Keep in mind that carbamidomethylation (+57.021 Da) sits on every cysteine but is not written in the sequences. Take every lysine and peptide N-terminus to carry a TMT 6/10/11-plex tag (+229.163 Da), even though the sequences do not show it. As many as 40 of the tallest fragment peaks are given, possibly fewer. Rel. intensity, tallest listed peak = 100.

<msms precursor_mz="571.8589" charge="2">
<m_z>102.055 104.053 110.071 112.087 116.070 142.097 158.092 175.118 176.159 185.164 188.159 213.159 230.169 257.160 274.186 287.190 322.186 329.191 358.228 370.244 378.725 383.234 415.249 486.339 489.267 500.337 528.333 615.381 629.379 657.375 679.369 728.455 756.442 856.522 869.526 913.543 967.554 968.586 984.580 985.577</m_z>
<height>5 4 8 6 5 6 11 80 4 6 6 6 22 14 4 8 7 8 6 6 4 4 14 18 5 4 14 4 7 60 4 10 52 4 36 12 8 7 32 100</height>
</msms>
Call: GQLEVLVR (99%)
PTMs: only the fixed ones | Calculated monoisotopic mass: 1141.7022 Da | Error: +0.9 ppm | Matched intensity: 62% | Bond coverage: 7 of 7 | Observed mass: 1141.703 Da
Labelled peaks: [(102.055, "Imm-E"), (112.087, "Imm-R-NH3"), (158.092, "y1-NH3"), (175.118, "y1"), (185.164, "VL-CO internal"), (213.159, "VL internal"), (230.169, "cleaved tag"), (257.160, "y2-NH3"), (274.186, "y2"), (287.190, "b1"), (370.244, "y3-NH3"), (415.249, "b2"), (486.339, "y4"), (500.337, "a3"), (528.333, "b3"), (615.381, "y5"), (629.379, "a4"), (657.375, "b4"), (756.442, "b5"), (856.522, "y7"), (869.526, "b6"), (968.586, "b7")]

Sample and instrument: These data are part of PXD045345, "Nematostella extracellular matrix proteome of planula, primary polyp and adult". In terms of species, the sample is from Nematostella vectensis. Recorded for this sample: material: decellularized mesoglea (extracellular matrix). Enzyme: trypsin. MS/MS acquired on Q Exactive.